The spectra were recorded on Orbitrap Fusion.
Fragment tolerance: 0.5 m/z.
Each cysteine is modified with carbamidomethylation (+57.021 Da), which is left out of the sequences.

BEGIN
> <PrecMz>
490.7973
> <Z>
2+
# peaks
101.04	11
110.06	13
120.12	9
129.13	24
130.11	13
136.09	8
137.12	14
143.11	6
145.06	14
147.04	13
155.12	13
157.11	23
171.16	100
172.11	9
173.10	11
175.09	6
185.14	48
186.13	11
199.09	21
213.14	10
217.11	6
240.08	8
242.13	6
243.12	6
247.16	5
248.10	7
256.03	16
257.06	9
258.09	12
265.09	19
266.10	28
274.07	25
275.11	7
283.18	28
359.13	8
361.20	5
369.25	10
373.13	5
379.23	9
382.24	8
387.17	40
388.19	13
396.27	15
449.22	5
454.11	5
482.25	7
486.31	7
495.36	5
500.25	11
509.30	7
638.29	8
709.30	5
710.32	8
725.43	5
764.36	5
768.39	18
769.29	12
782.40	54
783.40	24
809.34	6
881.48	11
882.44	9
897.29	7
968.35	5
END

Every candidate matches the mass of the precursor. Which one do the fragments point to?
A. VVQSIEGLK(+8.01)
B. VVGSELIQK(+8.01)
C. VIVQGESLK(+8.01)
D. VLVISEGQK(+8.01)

Choice B (VVGSELIQK(+8.01)).

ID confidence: confident, 99%
Assignments: y1+ at 155.12 | y2+ at 283.18 | y3+ at 396.27 | y4+ at 509.30 | y5+ at 638.29 | y6+ at 725.43 | y7+ at 782.40 | y8+ at 881.48 | b2+ at 199.09 | b3+ at 256.03 | y1-H2O+ at 137.12 | y2-H2O+ at 265.09 | y2-NH3+ at 266.10 | y3-NH3+ at 379.23 | y7-H2O+ at 764.36 | b5-H2O+ at 454.11 | b8-NH3+ at 809.34 | a2+ at 171.16 | y7+ isotope at 783.40